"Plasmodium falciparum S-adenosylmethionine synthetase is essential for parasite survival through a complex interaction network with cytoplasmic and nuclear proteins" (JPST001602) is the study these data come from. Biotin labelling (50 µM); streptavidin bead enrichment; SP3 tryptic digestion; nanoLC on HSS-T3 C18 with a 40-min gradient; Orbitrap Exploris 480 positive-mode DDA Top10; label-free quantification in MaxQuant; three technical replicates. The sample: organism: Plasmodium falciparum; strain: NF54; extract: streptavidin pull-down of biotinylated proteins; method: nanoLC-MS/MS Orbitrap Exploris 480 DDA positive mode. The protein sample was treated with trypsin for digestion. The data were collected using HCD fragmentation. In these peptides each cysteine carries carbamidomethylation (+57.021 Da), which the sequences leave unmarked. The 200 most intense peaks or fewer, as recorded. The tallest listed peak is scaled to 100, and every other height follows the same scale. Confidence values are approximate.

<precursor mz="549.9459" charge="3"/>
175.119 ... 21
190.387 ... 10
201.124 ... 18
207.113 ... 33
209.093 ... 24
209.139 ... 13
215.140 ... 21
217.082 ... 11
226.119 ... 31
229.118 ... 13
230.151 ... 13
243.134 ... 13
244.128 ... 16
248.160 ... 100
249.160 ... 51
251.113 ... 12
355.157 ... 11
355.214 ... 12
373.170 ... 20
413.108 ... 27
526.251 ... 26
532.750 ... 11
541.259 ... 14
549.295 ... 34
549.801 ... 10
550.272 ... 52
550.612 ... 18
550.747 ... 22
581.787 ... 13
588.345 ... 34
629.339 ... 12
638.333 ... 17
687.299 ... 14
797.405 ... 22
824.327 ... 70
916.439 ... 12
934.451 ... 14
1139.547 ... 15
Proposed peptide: DKEIVEHSAIYDTK, probability 99%
PTMs: none | Molecular formula: C72H114N18O26 | Monoisotopic mass: 1646.8152 Da | Matched intensity: 42% | Cleavages seen: 7 of 13 | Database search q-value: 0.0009 | Measured neutral mass: 1646.816 Da
Fragment ions: 201.124 internal VE-CO, 215.140 internal EI-CO, 217.082 internal DT, 226.119 b2-H2O, 229.118 internal VE, 230.151 y2-H2O, 243.134 internal EI, 244.128 b2, 248.160 y2, 355.157 b3-H2O, 373.170 b3, 526.251 y4, 581.787 y10++, 638.333 y11++, 797.405 y7, 916.439 y8-H2O, 934.451 y8